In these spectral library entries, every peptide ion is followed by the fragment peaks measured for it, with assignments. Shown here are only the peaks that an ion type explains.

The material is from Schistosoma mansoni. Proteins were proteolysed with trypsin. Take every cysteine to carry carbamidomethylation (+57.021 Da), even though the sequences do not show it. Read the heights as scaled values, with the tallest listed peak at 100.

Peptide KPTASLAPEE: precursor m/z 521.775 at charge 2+
84.04/29 [immonium E-H2O]
84.08/45 [immonium K-NH3]
86.10/53 [immonium L/I]
102.06/24 [immonium E]
130.05/26 [y1-H2O]
148.06/59 [y1]
226.15/20 [b2]
259.09/49 [y2-H2O]
277.10/13 [y2]
356.14/21 [y3-H2O]
374.15/76 [y3]
598.35/26 [b6]
641.40/13 [a7]
651.38/17 [b7-H2O]
669.39/100 [b7]
Confidence: almost certain